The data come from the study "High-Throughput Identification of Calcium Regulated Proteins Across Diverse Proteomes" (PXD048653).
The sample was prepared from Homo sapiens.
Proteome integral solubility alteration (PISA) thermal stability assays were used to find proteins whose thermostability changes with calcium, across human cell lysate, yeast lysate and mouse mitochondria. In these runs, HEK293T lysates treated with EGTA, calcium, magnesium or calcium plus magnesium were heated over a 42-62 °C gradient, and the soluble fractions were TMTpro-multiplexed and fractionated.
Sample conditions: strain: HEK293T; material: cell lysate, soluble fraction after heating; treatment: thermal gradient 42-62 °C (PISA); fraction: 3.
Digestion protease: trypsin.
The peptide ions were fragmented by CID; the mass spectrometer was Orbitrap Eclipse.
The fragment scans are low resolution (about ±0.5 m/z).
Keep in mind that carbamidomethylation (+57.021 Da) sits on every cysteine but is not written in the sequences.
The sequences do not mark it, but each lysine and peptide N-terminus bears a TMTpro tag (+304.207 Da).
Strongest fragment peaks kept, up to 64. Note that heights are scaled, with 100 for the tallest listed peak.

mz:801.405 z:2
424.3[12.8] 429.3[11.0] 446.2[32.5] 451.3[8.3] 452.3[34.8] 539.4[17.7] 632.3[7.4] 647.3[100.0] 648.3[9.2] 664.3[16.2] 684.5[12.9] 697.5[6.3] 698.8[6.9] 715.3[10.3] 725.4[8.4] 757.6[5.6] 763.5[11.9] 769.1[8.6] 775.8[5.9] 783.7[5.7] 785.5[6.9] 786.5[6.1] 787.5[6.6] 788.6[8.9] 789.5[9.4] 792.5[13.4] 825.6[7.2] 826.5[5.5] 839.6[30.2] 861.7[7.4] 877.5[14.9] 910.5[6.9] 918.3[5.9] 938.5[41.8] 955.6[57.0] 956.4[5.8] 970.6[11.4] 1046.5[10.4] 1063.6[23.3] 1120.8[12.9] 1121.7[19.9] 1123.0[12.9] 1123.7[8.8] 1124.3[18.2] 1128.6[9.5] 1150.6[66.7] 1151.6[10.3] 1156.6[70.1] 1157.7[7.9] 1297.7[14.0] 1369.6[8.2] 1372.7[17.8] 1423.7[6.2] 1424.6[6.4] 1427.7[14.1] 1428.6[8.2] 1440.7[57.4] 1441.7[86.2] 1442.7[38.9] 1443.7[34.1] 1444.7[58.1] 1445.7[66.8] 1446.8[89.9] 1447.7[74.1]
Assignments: {"424.3": "a_1", "429.3": "y_4-NH3", "446.2": "y_4", "452.3": "b_1", "539.4": "b_2", "647.3": "y_5-NH3", "648.3": "y_5-NH3+i", "664.3": "y_5", "697.5": "a_3", "725.4": "b_3", "763.5": "y_6", "792.5": "p-H2O^2", "839.6": "b_4", "877.5": "y_7", "910.5": "a_5", "938.5": "b_5", "1046.5": "y_8-NH3", "1063.6": "y_8", "1128.6": "a_6", "1150.6": "y_9", "1151.6": "y_9+i", "1156.6": "b_6", "1157.7": "b_6+i", "1427.7": "b_9", "1428.6": "b_9+i"}
Peptide call: FSWNVW[Dioxidation]PSSR, probability 0.90
Modifications: dioxidation on W6
Molecular formula: C68[13C]7H105N17[15N]2O20
Intensity explained: 41%
Bond coverage: 7 of 9
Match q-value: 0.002